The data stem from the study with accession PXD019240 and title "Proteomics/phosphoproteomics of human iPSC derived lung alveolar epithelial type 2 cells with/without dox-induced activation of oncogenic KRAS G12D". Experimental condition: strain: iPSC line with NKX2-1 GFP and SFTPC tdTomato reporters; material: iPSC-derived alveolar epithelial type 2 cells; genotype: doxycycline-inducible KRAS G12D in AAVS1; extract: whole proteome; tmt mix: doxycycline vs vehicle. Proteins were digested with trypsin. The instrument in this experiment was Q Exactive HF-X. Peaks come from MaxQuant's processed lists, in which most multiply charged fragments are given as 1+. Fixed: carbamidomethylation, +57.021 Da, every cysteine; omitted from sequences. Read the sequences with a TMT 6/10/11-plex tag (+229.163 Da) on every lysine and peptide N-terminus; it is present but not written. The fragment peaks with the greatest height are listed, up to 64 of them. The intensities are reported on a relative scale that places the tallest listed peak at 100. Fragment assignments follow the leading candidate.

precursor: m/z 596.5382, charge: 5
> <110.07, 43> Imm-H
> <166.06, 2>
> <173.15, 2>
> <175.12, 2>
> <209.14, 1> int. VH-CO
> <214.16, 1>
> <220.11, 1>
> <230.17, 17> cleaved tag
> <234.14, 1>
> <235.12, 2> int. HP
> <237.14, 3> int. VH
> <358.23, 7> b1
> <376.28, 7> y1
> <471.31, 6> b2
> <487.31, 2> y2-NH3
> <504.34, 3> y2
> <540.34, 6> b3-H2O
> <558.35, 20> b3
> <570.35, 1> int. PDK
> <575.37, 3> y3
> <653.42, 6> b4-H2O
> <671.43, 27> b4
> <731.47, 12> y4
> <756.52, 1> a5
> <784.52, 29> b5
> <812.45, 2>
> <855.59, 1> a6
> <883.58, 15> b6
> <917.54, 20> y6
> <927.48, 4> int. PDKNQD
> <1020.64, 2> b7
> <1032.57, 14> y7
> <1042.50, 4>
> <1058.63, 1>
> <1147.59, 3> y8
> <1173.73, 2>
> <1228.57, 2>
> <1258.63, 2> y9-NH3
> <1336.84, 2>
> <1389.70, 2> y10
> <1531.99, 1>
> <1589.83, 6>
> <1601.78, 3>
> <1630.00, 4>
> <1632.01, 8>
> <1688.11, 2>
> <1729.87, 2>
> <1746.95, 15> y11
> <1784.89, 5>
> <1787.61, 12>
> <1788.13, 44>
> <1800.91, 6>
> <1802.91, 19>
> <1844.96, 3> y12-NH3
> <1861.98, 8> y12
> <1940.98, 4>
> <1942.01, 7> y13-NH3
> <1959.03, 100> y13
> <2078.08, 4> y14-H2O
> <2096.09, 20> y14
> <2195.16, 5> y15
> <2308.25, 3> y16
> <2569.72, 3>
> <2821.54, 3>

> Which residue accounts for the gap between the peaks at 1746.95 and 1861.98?
The gap is 115.03, which matches aspartate (D), residue mass 115.03.

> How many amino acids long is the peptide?
Peptide length = 20 residues.

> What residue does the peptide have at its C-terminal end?
Lysine (K).

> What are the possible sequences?
QLSILVHPDKNQDDADRAQK
Match confidence: firm, 99%